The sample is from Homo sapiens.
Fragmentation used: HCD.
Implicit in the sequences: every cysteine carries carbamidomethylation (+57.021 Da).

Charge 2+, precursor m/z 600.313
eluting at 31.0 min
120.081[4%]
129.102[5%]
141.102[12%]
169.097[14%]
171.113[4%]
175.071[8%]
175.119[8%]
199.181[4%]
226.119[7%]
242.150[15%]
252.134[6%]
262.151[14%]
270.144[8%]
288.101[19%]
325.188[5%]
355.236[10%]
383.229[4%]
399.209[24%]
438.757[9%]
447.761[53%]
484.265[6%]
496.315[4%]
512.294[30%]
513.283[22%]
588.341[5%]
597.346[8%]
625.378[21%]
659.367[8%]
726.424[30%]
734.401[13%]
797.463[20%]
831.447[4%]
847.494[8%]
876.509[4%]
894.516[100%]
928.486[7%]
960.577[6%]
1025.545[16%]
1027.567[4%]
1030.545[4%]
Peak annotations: 141.102 -> internal PA-CO | 169.097 -> internal PA | 175.071 -> b_2 | 175.119 -> y_1 | 252.134 -> internal PAT-H2O | 262.151 -> y_2 | 270.144 -> internal PAT | 288.101 -> b_3-H2O | 383.229 -> internal PATL | 399.209 -> y_3 | 438.757 -> y_8-H2O++ | 447.761 -> y_8++ | 496.315 -> internal PATLL | 512.294 -> y_4 | 513.283 -> y_9++ | 625.378 -> y_5 | 726.424 -> y_6 | 797.463 -> y_7 | 876.509 -> y_8-H2O | 894.516 -> y_8
Candidates, best first:
- SSMPATLLHSR [99%]
PTMs: none; Chemical formula: C50H86N16O16S; Calculated monoisotopic mass: 1198.6128 Da; Matched intensity: 74%; Cleavages seen: 9 of 10; Neutral mass: 1198.611 Da